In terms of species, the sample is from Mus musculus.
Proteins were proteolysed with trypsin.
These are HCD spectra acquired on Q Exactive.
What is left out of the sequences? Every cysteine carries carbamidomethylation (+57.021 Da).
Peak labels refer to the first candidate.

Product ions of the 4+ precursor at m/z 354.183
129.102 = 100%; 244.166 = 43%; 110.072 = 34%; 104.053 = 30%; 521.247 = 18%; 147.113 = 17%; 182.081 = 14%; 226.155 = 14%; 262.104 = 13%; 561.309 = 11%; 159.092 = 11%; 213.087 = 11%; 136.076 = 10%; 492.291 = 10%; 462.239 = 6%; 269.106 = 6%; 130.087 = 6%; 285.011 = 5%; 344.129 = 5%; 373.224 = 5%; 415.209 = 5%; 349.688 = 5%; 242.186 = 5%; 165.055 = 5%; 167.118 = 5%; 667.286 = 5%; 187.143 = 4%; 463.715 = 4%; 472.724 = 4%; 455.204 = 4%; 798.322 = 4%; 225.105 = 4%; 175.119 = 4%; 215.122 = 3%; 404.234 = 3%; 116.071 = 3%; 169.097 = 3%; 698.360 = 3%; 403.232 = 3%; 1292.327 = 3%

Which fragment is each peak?
147.113 y1; 244.166 y2; 462.239 y4; 561.309 y5; 698.360 y6; 349.688 y6++; 415.209 y7++; 472.724 y8++; 521.247 y9++; 242.186 b2; 373.224 b3; 129.102 y1-H2O; 130.087 y1-NH3; 226.155 y2-H2O; 463.715 y8-H2O++; 213.087 internal PD; 269.106 internal MH; 344.129 internal MPD; 455.204 internal MHVS; 667.286 internal PDMHVS; 104.053 imm. M; 110.072 imm. H

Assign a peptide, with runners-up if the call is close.
LKMPDMHVSMPK (99%)

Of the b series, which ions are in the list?
b2 and b3.

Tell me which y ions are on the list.
y1, y2, y4, y5, y6, y7, y8 and y9.